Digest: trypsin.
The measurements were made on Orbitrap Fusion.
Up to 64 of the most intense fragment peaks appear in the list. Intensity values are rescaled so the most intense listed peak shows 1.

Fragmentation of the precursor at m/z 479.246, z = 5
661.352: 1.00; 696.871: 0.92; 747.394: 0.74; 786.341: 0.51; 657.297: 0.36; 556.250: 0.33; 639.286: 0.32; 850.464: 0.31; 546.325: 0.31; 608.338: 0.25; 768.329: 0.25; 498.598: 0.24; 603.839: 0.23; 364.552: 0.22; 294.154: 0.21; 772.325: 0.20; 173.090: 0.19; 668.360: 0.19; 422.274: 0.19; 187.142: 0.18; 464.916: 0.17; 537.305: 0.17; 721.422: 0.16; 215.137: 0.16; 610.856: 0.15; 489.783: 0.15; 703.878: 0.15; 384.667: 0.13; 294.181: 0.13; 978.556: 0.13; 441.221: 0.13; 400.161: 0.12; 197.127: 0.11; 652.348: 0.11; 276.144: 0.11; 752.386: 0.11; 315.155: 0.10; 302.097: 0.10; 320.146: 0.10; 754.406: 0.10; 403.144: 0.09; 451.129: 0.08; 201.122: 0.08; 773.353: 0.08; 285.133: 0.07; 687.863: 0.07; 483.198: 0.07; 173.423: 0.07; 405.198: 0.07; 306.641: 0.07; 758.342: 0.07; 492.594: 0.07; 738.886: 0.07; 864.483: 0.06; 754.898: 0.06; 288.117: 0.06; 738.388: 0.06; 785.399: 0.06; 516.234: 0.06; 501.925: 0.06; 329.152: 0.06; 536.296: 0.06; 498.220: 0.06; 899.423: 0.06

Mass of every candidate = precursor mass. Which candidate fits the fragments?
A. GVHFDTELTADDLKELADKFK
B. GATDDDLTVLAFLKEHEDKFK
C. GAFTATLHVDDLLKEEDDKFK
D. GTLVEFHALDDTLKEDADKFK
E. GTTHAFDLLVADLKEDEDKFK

The peptide is GVHFDTELTADDLKELADKFK (A).

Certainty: 99%
What each peak is:
173.090	int TA
187.142	int LT-28
197.127	int LT-18
215.137	int LT
276.144	b(3)-18
285.133	int HF
288.117	int TAD
294.154	b(3)
294.181	y(2)
302.097	int ADD
320.146	b(6)-18^2+
329.152	b(6)^2+
364.552	y(9)^3+
384.667	b(7)-18^2+
400.161	int HFD
403.144	int TADD
422.274	y(3)
441.221	b(4)
464.916	y(12)^3+
489.783	y(8)^2+
498.598	y(13)^3+
536.296	y(14)^3+
537.305	y(4)
546.325	y(9)^2+
556.250	b(5)
603.839	y(10)^2+
608.338	y(5)
639.286	b(6)-18
652.348	y(11)-18^2+
657.297	b(6)
661.352	y(11)^2+
687.863	y(12)-18^2+
696.871	y(12)^2+
721.422	y(6)
738.388	y(13)-18^2+
738.886	y(13)-17^2+
747.394	y(13)^2+
758.342	a(7)
768.329	b(7)-18
786.341	b(7)
850.464	y(7)
899.423	b(8)
978.556	y(8)